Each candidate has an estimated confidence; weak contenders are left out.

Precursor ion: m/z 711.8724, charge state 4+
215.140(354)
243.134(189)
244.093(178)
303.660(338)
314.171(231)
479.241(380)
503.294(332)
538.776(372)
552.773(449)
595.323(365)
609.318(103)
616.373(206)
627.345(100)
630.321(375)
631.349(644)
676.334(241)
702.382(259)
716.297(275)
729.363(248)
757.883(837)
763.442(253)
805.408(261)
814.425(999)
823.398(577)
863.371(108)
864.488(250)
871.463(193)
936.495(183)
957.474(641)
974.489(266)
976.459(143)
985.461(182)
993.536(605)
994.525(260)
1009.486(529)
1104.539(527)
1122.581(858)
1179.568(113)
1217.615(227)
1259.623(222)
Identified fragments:
616.37  y5
763.44  y6 +F
864.49  y7 +T
993.54  y8 +E
1122.58  y9 +E
1259.62  y10 +H
630.32  y10^2
729.36  y12^2 +PT
757.88  y13^2 +G
814.43  y14^2 +L
627.35  b5
957.47  b8 +QSD
479.24  b8^2
1104.54  b9 +F
552.77  b9^2
1217.62  b10 +I
609.32  b10^2
805.41  y14-H2O^2
244.09  internal-DQ
Interpretation: LKNRDQSDFILGPTHEETFTNLIR
Reliability: 99%
Mods: none; Molecular formula: C125H198N36O40; Calculated mass: 2843.4566 Da; Explained intensity: 56%; Backbone bonds with an ion: 12 of 23; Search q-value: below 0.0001; Taxon: Streptococcus mutans; Observed mass: 2843.460 Da; Order not shown by the fragments: L1-D5, Q6-D8, P13-T14, T20-R24

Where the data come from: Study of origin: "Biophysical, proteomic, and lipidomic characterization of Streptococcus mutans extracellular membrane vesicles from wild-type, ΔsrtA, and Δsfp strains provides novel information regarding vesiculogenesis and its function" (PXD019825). The sample derives from Streptococcus mutans serotype C. Experimental condition: material: cytoplasmic membrane; medium: Terleckyj defined medium; genotype: wild type. The peptides come from proteins digested with trypsin. Instrument of acquisition: Q Exactive HF.